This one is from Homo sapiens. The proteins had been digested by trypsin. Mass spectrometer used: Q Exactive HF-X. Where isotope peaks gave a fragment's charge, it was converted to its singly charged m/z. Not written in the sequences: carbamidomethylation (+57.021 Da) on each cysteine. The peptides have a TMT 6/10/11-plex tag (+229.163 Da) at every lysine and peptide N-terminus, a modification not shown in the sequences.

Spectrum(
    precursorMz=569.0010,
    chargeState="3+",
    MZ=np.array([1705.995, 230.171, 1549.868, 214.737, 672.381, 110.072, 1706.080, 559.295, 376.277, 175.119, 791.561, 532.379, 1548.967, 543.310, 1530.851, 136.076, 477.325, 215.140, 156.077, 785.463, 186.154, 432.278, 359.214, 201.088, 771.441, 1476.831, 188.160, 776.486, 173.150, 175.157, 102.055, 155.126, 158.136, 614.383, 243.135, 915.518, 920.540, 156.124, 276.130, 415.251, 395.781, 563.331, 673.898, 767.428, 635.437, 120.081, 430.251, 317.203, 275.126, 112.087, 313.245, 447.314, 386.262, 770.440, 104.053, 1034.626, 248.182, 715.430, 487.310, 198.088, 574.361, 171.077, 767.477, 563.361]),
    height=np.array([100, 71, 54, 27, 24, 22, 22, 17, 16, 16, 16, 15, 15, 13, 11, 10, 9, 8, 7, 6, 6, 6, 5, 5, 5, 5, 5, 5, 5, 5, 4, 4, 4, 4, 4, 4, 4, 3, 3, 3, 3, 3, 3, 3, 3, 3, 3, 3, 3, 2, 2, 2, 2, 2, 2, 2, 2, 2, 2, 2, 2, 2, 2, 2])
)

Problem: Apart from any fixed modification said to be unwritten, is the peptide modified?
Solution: No, there is none to report.

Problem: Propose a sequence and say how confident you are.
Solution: EAELLTSAEKR, probability 99%

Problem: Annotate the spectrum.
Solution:
102.055 imm. E
112.087 imm. R-NH3
175.119 y1
230.171 cleaved tag
359.214 b1
430.251 b2
532.379 y2
559.295 b3
563.331 p-NH3+++
672.381 b4
673.898 y10++
715.430 y4-NH3
785.463 b5
920.540 y6

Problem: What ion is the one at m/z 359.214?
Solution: That peak, m/z 359.214, is b1: the first residue (E), charge 1+.

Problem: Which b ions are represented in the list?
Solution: b1, b2, b3, b4 and b5.